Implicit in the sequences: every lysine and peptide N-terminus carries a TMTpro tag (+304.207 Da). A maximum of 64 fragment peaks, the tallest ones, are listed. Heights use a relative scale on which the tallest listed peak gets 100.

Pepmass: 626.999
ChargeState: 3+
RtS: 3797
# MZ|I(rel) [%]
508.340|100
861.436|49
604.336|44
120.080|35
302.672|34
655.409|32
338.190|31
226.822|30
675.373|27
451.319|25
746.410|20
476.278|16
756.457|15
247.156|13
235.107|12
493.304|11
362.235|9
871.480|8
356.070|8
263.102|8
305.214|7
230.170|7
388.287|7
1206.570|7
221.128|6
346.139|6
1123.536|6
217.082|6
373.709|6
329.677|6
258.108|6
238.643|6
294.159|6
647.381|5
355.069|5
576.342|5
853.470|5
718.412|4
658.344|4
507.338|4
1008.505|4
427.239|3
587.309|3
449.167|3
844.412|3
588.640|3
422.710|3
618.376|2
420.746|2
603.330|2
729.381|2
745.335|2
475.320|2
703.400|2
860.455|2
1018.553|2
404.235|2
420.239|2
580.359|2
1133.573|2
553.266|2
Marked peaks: y2 (508.340), b6 (861.436), b3 (604.336), imm F (120.080), y3 (655.409), b4 (675.373), y1 (451.319), b5 (746.410), b2 (476.278), y4 (756.457), internal DF-CO (235.107), b1 (362.235), y5 (871.480), internal DF (263.102), tag ion (305.214), b9-H2O (1206.570), b8 (1123.536), internal DT (217.082), internal AAD (258.108), a4 (647.381), a3 (576.342), y5-H2O (853.470), a5 (718.412), b4-NH3 (658.344), b7 (1008.505), y5-H2O++ (427.239), b3-NH3 (587.309), internal ADFD (449.167), b6-NH3 (844.412), b5-NH3 (729.381), y6 (1018.553), y7 (1133.573)
Sequence: GNQAADFDTFGK - very high
Formula: C71[13C]14H129N17[15N]4O26; Monoisotopic mass: 1877.9769 Da; Observed mass: 1877.975 Da; Residues whose order the peaks leave open: none

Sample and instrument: Protease used: trypsin. Acquisition was done on Orbitrap Fusion Lumos.